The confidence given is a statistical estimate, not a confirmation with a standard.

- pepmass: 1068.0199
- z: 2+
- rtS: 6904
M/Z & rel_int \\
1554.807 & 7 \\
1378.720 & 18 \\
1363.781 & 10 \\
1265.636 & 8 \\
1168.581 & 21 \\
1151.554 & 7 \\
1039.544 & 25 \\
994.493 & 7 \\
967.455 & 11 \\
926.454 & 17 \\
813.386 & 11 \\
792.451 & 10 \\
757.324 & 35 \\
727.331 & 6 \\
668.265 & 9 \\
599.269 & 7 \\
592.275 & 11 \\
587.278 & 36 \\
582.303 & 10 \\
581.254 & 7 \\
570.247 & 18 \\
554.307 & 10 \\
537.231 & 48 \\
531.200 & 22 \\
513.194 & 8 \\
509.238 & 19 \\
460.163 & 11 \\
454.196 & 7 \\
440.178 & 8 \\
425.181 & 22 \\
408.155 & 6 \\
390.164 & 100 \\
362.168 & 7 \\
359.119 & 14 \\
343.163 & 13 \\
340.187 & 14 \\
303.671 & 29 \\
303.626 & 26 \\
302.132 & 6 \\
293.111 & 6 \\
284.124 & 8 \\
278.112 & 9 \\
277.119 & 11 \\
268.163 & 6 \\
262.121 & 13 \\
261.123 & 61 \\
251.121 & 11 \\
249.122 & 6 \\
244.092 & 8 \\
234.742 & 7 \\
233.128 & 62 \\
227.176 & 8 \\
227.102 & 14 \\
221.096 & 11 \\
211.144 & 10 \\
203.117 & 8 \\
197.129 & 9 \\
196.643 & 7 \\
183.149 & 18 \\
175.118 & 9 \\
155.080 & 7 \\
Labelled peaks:
221.096 y2
757.324 y6
967.455 y8
587.278 b5
813.386 b7
926.454 b8
1039.544 b9
1168.581 b10
1265.636 b11
1378.720 b12
570.247 b5-NH3
1151.554 b10-NH3
340.187 internal-PEL
390.164 internal-PYE
440.178 internal-YEF
537.231 internal-PYEF
Potential peptides: {"TNGK[Carbamidomethyl]EPELLEPIPYEFMA": 0.30, "[Carbamidomethyl]-TNGKEPELLEPIPYEFMA": 0.05}

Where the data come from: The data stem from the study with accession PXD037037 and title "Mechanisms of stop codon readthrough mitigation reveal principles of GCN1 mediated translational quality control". Species in the dataset: Caenorhabditis elegans and Homo sapiens. The peptides result from digestion with trypsin. Fragmentation by HCD; spectra measured on Q Exactive HF.